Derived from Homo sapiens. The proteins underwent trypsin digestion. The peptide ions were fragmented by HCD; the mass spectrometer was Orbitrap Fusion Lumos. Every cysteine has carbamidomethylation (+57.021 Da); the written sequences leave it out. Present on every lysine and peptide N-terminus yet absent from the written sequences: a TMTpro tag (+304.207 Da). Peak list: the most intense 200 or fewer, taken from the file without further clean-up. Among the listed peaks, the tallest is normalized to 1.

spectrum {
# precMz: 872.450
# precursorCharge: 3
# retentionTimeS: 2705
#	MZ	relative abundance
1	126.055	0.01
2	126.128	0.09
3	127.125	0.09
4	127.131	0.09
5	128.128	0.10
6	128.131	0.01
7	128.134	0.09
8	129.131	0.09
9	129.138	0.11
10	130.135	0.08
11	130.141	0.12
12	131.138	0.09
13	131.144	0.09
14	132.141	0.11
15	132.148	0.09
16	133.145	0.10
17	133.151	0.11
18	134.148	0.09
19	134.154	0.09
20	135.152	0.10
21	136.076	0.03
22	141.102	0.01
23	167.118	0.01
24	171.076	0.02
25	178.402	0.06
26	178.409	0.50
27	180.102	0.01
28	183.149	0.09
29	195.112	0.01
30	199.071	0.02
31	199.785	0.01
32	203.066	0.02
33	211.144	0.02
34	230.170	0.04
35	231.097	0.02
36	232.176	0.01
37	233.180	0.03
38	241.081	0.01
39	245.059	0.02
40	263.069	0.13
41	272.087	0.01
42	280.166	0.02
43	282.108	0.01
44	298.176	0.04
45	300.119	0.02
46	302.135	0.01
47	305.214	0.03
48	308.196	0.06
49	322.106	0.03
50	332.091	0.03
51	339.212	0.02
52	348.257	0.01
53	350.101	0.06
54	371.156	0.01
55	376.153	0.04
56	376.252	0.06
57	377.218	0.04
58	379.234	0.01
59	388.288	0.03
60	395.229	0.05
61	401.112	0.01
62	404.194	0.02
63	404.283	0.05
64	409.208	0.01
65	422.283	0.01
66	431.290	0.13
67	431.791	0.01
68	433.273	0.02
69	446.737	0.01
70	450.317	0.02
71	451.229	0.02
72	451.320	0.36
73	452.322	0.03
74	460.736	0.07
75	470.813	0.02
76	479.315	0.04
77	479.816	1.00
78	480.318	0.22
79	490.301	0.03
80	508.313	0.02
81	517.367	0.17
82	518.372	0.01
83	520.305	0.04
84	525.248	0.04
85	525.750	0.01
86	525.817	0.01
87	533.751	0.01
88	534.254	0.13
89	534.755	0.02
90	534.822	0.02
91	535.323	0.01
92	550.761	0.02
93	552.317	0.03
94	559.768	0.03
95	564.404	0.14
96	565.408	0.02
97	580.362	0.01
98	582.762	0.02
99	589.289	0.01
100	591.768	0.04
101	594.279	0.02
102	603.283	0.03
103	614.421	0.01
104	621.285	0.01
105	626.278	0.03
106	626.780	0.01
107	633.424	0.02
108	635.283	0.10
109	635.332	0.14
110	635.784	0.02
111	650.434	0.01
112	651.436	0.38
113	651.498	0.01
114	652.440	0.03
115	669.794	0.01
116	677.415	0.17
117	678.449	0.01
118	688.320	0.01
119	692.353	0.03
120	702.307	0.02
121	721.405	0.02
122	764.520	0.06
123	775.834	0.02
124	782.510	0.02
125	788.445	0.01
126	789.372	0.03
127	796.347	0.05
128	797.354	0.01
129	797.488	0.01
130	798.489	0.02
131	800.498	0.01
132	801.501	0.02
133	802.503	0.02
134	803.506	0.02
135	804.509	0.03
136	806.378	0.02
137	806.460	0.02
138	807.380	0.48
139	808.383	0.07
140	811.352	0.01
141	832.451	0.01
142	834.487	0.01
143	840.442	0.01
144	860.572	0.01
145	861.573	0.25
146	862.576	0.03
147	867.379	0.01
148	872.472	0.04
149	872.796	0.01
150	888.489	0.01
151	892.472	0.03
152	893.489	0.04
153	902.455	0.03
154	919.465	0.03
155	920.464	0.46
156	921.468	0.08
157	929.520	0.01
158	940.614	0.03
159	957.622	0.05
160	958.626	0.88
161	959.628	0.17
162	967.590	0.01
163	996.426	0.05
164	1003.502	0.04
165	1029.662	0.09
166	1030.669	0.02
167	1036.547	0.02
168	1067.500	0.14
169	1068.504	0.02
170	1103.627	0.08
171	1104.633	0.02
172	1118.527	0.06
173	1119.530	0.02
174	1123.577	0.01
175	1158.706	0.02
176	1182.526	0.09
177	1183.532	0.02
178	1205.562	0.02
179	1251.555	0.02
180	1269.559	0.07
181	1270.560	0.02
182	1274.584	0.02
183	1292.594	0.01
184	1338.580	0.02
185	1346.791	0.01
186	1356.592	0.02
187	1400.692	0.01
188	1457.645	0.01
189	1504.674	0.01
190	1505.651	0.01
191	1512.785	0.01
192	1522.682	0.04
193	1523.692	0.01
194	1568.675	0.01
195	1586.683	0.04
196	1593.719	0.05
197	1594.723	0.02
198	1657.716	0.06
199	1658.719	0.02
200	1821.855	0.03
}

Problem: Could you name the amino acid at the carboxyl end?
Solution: K, lysine.

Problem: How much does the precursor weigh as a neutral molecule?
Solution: 2614.328 Da, calculated as (m/z − 1.00728) × 3.

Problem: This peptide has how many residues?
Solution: Its length is 20 residues.

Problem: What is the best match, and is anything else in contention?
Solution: {"AGSDGDIM(ox)DSSTEAPPISIK": "near certain"}

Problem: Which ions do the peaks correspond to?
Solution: 126.128 is reporter ion, 127.125 is reporter ion, 127.131 is reporter ion, 128.128 is reporter ion, 128.131 is reporter ion, 128.134 is reporter ion, 129.131 is reporter ion, 129.138 is reporter ion, 130.135 is reporter ion, 130.141 is reporter ion, 131.138 is reporter ion, 131.144 is reporter ion, 132.141 is reporter ion, 132.148 is reporter ion, 133.145 is reporter ion, 133.151 is reporter ion, 134.148 is reporter ion, 134.154 is reporter ion, 135.152 is reporter ion, 167.118 is internal PP-CO, 183.149 is internal PI-CO, 195.112 is internal PP, 203.066 is internal SD, 211.144 is internal PI, 231.097 is internal TE, 263.069 is internal M(ox)D, 280.166 is internal PIS-H2O, 298.176 is internal PIS, 302.135 is internal TEA, 305.214 is whole tag, 308.196 is internal PPI, 332.091 is internal M(ox)DS-H2O, 348.257 is a1+, 350.101 is internal M(ox)DS, 376.153 is internal DIM(ox), 376.252 is b1+, 379.234 is internal APPI, 395.229 is internal PPIS, 422.283 is y5-H2O++, 431.290 is y5++, 431.791 is y5++ iso1, 433.273 is b2+, 451.320 is y1+, 452.322 is y1+ iso1, 470.813 is y6-H2O++, 479.816 is y6++, 480.318 is y6++ iso1, 508.313 is internal PPISI, 520.305 is b3+, 564.404 is y2+, 565.408 is y2+ iso1, 633.424 is y3-H2O+, 635.332 is b4+, 651.436 is y3+, 652.440 is y3+ iso1, 692.353 is b5+, 764.520 is y4+, 789.372 is b6-H2O+, 807.380 is b6+, 808.383 is b6+ iso1, 861.573 is y5+, 862.576 is y5+ iso1, 892.472 is a7+, 902.455 is b7-H2O+, 920.464 is b7+, 921.468 is b7+ iso1, 940.614 is y6-H2O+, 958.626 is y6+, 959.628 is y6+ iso1, 1003.502 is b8-CH4SO+, 1029.662 is y7+, 1030.669 is y7+ iso1, 1067.500 is b8+, 1068.504 is b8+ iso1, 1118.527 is b9-CH4SO+, 1119.530 is b9-CH4SO+ iso1, 1158.706 is y8+, 1182.526 is b9+, 1183.532 is b9+ iso1, 1205.562 is b10-CH4SO+, 1251.555 is b10-H2O+, 1269.559 is b10+, 1270.560 is b10+ iso1, 1292.594 is b11-CH4SO+, 1338.580 is b11-H2O+, 1346.791 is y10+, 1356.592 is b11+, 1457.645 is b12+, 1522.682 is b13-CH4SO+, 1523.692 is b13-CH4SO+ iso1, 1568.675 is b13-H2O+, 1586.683 is b13+, 1593.719 is b14-CH4SO+, 1594.723 is b14-CH4SO+ iso1, 1657.716 is b14+, 1658.719 is b14+ iso1

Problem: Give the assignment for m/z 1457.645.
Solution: The ion b12+ gives the peak at m/z 1457.645; it corresponds to the first 12 residues (AGSDGDIMDSST), charge 1+.

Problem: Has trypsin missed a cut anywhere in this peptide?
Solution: It has none.

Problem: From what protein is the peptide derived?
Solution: Capping protein, Arp2/3 and myosin-I linker protein 2 (CARMIL2, Q6F5E8), residues 1244 to 1263.

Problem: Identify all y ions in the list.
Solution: y1, y2, y3, y4, y5, y6, y7, y8 and y10.